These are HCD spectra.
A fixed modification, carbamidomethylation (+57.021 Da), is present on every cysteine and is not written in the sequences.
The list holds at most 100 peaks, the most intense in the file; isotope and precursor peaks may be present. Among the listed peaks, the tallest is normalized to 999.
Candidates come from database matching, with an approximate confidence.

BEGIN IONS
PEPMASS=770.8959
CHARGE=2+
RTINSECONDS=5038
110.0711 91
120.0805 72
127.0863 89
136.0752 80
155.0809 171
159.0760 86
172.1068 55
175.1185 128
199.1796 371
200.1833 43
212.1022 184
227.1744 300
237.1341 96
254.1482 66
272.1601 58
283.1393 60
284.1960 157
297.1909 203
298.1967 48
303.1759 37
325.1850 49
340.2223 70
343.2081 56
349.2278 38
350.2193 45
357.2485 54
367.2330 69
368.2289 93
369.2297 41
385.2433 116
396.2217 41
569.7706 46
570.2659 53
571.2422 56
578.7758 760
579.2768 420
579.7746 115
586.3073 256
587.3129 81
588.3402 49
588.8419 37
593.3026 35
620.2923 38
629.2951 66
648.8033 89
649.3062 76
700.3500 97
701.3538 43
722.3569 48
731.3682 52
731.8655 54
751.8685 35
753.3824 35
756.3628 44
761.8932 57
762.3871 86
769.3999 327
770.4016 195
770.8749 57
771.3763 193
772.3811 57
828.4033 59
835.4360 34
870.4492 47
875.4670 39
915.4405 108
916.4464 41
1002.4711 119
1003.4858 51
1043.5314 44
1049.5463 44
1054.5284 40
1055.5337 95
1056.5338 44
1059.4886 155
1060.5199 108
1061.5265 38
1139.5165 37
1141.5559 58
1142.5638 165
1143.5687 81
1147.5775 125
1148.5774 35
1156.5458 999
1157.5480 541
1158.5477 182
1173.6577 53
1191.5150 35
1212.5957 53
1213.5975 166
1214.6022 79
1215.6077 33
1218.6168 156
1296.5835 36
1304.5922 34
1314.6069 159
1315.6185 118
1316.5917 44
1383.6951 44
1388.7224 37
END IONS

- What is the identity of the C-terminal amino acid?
  Arginine, R.

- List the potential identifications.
  LLGTPGSSQNPWQR
Posterior probability: 99%

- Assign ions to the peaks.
    1156.5458 y10
  578.7758 y10^2+
  1157.5480 y10 iso1
  579.2768 y10^2+ iso1
  199.1796 a2
  227.1744 b2
  586.3073 y4
  212.1022 NP internal
  1158.5477 y10 iso2
  155.0809 PG internal
  1314.6069 y12
  284.1960 b3
  1059.4886 y9
  175.1185 y1
  1002.4711 y8
  1315.6185 y12 iso1
  385.2433 b4
  579.7746 y10^2+ iso2
  915.4405 y7
  700.3500 y5
  127.0863 PG-CO internal
  648.8033 y12-H2O^2+
  762.3871 p-NH3^2+
  159.0760 GT internal
  587.3129 y4 iso1
  649.3062 y12-H2O^2+ iso1
  367.2330 b4-H2O
  254.1482 LGT-H2O internal
  629.2951 y11^2+
  828.4033 y6
  272.1601 LGT internal
  761.8932 p-H2O^2+
  571.2422 PGSSQN internal
  357.2485 a4
  570.2659 y10-NH3^2+
  569.7706 y10-H2O^2+
  701.3538 y5 iso1
  200.1833 a2 iso1
  916.4464 y7 iso1
  620.2923 y11-H2O^2+
  303.1759 y2
  1139.5165 y10-NH3

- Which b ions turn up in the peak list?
  b2, b3 and b4.

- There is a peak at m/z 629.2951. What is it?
  For m/z 629.2951, the assignment is y11^2+: the last 11 residues (TPGSSQNPWQR), charge 2+.